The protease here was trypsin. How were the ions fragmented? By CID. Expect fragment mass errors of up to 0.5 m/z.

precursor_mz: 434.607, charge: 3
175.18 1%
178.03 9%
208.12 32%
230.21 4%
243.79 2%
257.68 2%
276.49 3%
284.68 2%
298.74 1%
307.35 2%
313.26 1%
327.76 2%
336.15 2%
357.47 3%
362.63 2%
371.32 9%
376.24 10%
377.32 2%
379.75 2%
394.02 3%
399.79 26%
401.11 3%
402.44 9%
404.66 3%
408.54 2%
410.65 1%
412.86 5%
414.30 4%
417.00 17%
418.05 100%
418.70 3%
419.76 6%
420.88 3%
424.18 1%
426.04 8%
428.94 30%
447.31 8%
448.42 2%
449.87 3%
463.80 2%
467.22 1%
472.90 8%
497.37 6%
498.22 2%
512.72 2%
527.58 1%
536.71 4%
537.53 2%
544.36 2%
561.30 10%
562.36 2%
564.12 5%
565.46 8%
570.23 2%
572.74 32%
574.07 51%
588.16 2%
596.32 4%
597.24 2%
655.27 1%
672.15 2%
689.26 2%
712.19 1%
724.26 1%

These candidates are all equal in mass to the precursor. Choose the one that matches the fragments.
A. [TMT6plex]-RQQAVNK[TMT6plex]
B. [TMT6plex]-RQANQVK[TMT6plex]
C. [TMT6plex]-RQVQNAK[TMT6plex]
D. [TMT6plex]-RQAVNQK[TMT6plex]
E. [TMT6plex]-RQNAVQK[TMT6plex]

Candidate C. In terms of matched b and y ions, the counts are 4 for A, 4 for B, 8 for C, 4 for D and 4 for E.

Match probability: 99%
Ions assigned: 371.32 b4++, 376.24 y1, 377.32 y1 13C, 447.31 y2, 448.42 y2 13C, 463.80 b6++, 561.30 y3, 562.36 y3 13C, 596.32 b3-NH3, 597.24 b3-NH3 13C